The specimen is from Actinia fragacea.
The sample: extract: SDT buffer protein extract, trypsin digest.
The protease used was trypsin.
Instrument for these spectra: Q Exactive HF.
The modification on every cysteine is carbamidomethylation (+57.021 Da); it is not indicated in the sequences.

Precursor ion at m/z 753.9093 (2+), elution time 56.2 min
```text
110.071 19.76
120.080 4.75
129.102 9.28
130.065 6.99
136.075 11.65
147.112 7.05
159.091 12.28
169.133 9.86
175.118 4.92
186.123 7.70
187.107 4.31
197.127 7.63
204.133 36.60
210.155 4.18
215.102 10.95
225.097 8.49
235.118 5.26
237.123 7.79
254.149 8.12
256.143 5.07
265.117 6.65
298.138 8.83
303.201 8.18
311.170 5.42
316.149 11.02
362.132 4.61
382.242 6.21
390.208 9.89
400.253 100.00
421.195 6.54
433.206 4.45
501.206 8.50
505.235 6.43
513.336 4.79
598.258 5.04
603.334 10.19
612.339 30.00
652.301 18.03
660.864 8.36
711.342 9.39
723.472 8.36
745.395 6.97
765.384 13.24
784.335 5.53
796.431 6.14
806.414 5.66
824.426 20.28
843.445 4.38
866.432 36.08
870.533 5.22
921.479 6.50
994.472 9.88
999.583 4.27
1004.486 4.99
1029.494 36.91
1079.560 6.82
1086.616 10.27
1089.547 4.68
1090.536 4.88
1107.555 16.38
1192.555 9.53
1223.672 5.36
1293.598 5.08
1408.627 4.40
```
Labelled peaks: 147.112: y(1)+ +K; 204.133: y(2)+ +G; 303.201: y(3)+ +V; 400.253: y(4)+ +P; 513.336: y(5)+ +I; 723.472: y(7)+ +PL; 870.533: y(8)+ +F; 999.583: y(9)+ +E; 1086.616: y(10)+ +S; 1223.672: y(11)+ +H; 612.339: y(11)++; 660.864: y(12)++ +P; 421.195: b(3)+ +WPH; 784.335: b(6)+ +SEF; 994.472: b(8)+ +PL; 1107.555: b(9)+ +I; 129.102: y(1)-H2O+; 186.123: y(2)-H2O+; 187.107: y(2)-NH3+; 382.242: y(4)-H2O+; 603.334: y(11)-H2O++; 1089.547: b(9)-H2O+; 256.143: a(2)+; 1079.560: a(9)+; 745.395: precursor-NH3++; 169.133: int. PV-CO; 197.127: int. PV; 225.097: int. HS; 235.118: int. PH; 254.149: int. PVG; 501.206: int. HSEF; 598.258: int. PHSEF; 110.071: imm(H); 120.080: imm(F); 159.091: imm(W)
Proposed sequence: WPHSEFPLIPVGK (near certain, 99%)
PTMs: none
Elemental formula: C74H107N17O17
Protein: Catalase (LOC116300772, A0A6P8IFP3)
Residues: 300-312
Measured neutral mass: 1505.804 Da
Specificity: one end was not made by the enzyme
Stretches of unproven order: P7-L8